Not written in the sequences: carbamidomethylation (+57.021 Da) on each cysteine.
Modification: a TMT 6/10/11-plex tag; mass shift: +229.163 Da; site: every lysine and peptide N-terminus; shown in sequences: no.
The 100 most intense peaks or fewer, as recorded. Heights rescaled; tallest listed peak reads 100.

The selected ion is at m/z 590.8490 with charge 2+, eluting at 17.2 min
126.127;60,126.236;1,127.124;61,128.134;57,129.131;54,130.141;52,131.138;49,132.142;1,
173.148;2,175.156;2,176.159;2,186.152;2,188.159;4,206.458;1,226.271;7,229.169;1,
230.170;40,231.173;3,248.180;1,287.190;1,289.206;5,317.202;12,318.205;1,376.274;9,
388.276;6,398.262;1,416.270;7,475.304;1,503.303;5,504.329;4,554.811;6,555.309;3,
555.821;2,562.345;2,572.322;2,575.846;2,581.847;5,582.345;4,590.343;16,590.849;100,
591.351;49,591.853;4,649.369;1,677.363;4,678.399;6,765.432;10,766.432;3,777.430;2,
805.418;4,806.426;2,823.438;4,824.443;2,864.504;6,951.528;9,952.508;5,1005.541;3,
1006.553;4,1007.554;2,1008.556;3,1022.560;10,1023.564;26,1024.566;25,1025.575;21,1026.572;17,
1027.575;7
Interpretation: SVSSSQK
Probability correct: 98%
Also possible: none
Calculated mass: 1179.6865 Da
Intensity explained: 77%
Cleavages seen: 5 of 6
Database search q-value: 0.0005
Protein match: MAP/microtubule affinity-regulating kinase 3 (MARK3, P27448)
Observed mass: 1179.683 Da
Order not shown by the fragments: none
Explained peaks:
- reporter, 126.127
- reporter, 127.124
- reporter, 128.134
- reporter, 129.131
- reporter, 130.141
- reporter, 131.138
- reporter M+1, 132.142
- whole tag, 230.170
- whole tag M+1, 231.173
- a1, 289.206
- b1, 317.202
- b1 M+1, 318.205
- y1, 376.274
- a2, 388.276
- b2-H2O, 398.262
- b2, 416.270
- a3, 475.304
- b3, 503.303
- y2, 504.329
- b4-H2O, 572.322
- precursor-H2O²⁺, 581.847
- precursor-H2O²⁺ M+1, 582.345
- precursor²⁺, 590.849
- precursor²⁺ M+1, 591.351
- precursor²⁺ M+2, 591.853
- a5, 649.369
- b5, 677.363
- y4, 678.399
- y5, 765.432
- y5 M+1, 766.432
- a6, 777.430
- b6, 805.418
- b6 M+1, 806.426
- y6, 864.504

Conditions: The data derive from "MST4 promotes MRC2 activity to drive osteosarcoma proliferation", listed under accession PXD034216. Sample from Homo sapiens. Sample conditions: strain: SaOS-2; material: osteosarcoma cells; tmt mix: MST4 overexpression and empty vector control, three replicates each. Protein digestion was performed with trypsin. Mass spectrometer Orbitrap Fusion, fragmentation HCD.